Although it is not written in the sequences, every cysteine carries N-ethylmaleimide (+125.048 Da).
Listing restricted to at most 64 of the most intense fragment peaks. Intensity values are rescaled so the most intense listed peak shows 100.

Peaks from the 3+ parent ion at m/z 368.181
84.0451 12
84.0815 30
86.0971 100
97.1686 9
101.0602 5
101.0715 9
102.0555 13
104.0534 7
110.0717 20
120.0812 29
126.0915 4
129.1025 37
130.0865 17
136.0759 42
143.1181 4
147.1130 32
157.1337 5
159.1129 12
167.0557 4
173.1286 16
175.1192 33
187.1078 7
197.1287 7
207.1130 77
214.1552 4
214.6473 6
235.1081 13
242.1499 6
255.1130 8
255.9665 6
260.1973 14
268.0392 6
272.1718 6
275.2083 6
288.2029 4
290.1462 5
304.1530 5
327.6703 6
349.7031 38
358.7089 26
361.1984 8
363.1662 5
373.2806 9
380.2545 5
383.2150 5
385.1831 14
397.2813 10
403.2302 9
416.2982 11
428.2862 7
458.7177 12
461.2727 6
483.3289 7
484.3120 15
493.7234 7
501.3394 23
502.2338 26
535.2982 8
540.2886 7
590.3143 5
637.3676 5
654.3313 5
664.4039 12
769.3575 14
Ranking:
* VSFDNHLDR	99%
Modified residues: none; Molecular formula: C47H71N15O16; Calculated mass: 1101.5203 Da; Explained intensity: 33%; Bond coverage: 8 of 8; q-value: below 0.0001; Taxon: Drosophila melanogaster; Order not fixed by the main ion series: none
Fragment matches: 86.0971: Imm-L/I, 175.1192: y1, 120.0812: Imm-F, 502.2338: y8++, 110.0717: Imm-H, 769.3575: y6, 385.1831: y6++, 458.7177: y7++, 159.1129: a2, 403.2302: y3, 187.1078: b2, 540.2886: y4, 493.7234: y8-NH3++, 327.6703: y5++, 290.1462: y2, 654.3313: y5

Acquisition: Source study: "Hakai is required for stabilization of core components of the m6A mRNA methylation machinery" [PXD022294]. Sample species: Drosophila melanogaster. Sample conditions: strain: S2R+; material: cells; genotype: control knockdown (lacZ dsRNA). Protease: trypsin. Precursors were fragmented using HCD; instrument: Q Exactive Plus.